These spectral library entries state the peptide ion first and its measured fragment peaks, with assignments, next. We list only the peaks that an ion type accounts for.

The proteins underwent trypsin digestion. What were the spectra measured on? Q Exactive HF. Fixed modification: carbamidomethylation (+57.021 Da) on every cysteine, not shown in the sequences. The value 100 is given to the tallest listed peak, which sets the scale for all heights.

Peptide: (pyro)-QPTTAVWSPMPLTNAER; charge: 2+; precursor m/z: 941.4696
143.118 | 3 int(AV-CO) / 157.097 | 2 int(SP-CO) / 159.092 | 5 imm W /
167.082 | 4 int(SP-H2O) / 171.113 | 2 int(AV) / 173.092 | 2 int(TA) /
175.119 | 11 y1 / 181.098 | 2 a2 / 185.092 | 8 int(SP) /
209.092 | 5 b2 / 211.145 | 2 int(PL) / 229.100 | 2 int(PM) /
282.144 | 2 a3 / 286.154 | 4 y2-H2O / 304.162 | 3 y2 /
383.191 | 3 a4 / 393.178 | 73 b4-H2O / 411.188 | 20 b4 /
464.215 | 100 b5-H2O / 482.226 | 58 b5 / 489.245 | 4 y4 /
514.764 | 2 y9²⁺ / 553.301 | 8 a6 / 581.294 | 23 b6 /
590.291 | 5 y5 / 767.375 | 13 b7 / 783.406 | 3 y7-NH3 /
800.428 | 27 y7 / 854.405 | 7 b8 / 931.471 | 3 y8 /
1028.522 | 69 y9 / 1098.522 | 4 y10-NH3 / 1115.553 | 66 y10 /
1283.615 | 3 y11-H2O / 1284.615 | 4 y11-NH3 / 1301.634 | 68 y11 /
1400.706 | 16 y12
Confidence in the match: near certain, 99%

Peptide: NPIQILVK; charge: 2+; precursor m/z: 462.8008
70.066 | 52 imm P / 72.082 | 29 imm V / 84.045 | 6 imm Q-NH3 /
84.082 | 12 imm K-NH3 / 86.097 | 100 imm L/I / 87.056 | 10 a1 /
101.072 | 4 imm Q / 129.103 | 17 y1-H2O / 130.087 | 16 y1-NH3 /
147.113 | 32 y1 / 183.150 | 12 int(PI-CO) / 184.109 | 5 a2 /
195.076 | 4 b2-NH3 / 199.181 | 11 int(IL-CO) / 211.145 | 4 int(PI) /
212.104 | 2 b2 / 227.176 | 4 int(IL) / 242.151 | 7 int(IQ) /
246.182 | 11 y2 / 308.160 | 4 b3-NH3 / 325.188 | 3 b3 /
339.204 | 6 int(PIQ) / 355.235 | 7 int(IQI) / 359.267 | 10 y3 /
405.777 | 11 y7²⁺ / 452.288 | 4 int(PIQI) / 472.350 | 6 y4 /
583.383 | 17 y5-NH3 / 600.410 | 11 y5 / 713.495 | 6 y6
Confidence in the match: near certain, 99%

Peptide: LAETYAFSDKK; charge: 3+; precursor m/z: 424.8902
102.056 | 26 imm E / 120.081 | 84 imm F / 129.103 | 100 y1-H2O /
129.595 | 7 y2-NH3²⁺ / 130.087 | 19 y1-NH3 / 136.076 | 85 imm Y /
147.113 | 27 y1 / 157.134 | 44 a2 / 173.092 | 33 int(AE-CO) /
185.129 | 27 b2 / 191.118 | 7 int(AF-CO) / 201.087 | 36 int(AE) /
203.104 | 9 int(ET-CO) / 207.113 | 7 int(YA-CO) / 213.087 | 17 int(ET-H2O) /
219.113 | 9 int(AF) / 231.097 | 9 int(ET) / 235.106 | 7 int(YA) /
237.124 | 28 int(TY-CO) / 244.130 | 11 int(DK) / 257.198 | 5 y2-H2O /
265.119 | 12 int(TY) / 275.208 | 42 y2 / 284.125 | 12 int(AET-H2O) /
302.135 | 11 int(AET) / 313.151 | 6 int(SDK-H2O) / 331.163 | 7 int(SDK) /
336.155 | 7 int(TYA) / 350.136 | 5 int(FSD) / 390.237 | 9 y3 /
397.208 | 4 b4-H2O / 415.219 | 4 b4 / 459.257 | 4 y4-H2O /
477.268 | 27 y4 / 624.337 | 25 y5 / 695.374 | 33 y6 /
858.439 | 15 y7 / 959.486 | 13 y8
Confidence in the match: near certain, 99%

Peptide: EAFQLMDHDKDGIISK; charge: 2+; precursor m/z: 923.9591
129.103 | 27 y1-H2O / 130.087 | 10 y1-NH3 / 147.113 | 25 y1 /
173.092 | 13 a2 / 183.076 | 9 b2-H2O / 201.087 | 42 b2 /
216.135 | 18 y2-H2O / 234.145 | 100 y2 / 242.150 | 7 int(QL) /
276.135 | 51 int(FQ) / 330.146 | 17 b3-H2O / 347.172 | 18 int(AFQ) /
347.229 | 50 y3 / 348.155 | 17 b3 / 389.218 | 7 int(FQL) /
458.204 | 20 b4-H2O / 476.215 | 24 b4 / 517.335 | 30 y5 /
571.287 | 10 b5-H2O / 589.299 | 14 b5 / 632.363 | 10 y6 /
686.355 | 8 y12²⁺ / 694.296 | 8 b12²⁺ / 741.869 | 11 y13-NH3²⁺ /
750.374 | 7 y13²⁺ / 760.459 | 20 y7 / 823.912 | 14 y14²⁺ /
875.490 | 13 y8 / 914.950 | 27 prec-H2O²⁺ / 972.421 | 6 b8 /
1012.547 | 25 y9 / 1087.457 | 10 b9 / 1127.569 | 20 y10 /
1258.609 | 32 y11 / 1312.577 | 9 b11-H2O / 1330.575 | 12 b11 /
1371.693 | 23 y12 / 1482.692 | 10 b13-H2O / 1500.687 | 20 b13 /
1613.767 | 13 b14
Confidence in the match: near certain, 99%